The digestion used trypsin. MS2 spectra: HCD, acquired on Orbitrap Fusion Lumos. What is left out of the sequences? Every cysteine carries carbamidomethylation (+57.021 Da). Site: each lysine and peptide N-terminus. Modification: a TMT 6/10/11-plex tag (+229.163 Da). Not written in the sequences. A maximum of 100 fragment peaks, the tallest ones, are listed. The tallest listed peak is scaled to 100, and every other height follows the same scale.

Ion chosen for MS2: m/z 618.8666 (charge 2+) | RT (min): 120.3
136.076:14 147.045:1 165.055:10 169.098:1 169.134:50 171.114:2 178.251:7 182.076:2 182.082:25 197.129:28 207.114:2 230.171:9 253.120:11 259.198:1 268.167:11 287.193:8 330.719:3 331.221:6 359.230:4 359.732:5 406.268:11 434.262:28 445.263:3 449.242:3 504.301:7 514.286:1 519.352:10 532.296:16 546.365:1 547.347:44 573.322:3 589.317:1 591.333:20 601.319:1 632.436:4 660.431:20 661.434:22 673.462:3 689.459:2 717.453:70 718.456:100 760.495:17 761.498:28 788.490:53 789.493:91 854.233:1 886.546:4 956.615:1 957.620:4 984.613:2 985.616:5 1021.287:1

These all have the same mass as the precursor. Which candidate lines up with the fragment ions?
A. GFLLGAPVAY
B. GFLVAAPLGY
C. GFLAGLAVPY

GFLLGAPVAY, choice A. For the b and y ions, the match counts are 10 for A, 7 for B and 6 for C.

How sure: confident
Peaks accounted for: 717.453 -> b5, 788.490 -> b6, 547.347 -> b3, 434.262 -> b2, 182.082 -> y1, 660.431 -> b4, 760.495 -> a6, 136.076 -> Imm-Y, 253.120 -> y2, 268.167 -> int(APV), 406.268 -> a2, 519.352 -> a3, 230.171 -> tag ion, 287.193 -> b1, 632.436 -> a4, 449.242 -> y4, 689.459 -> a5, 984.613 -> b8, 259.198 -> a1, 956.615 -> a8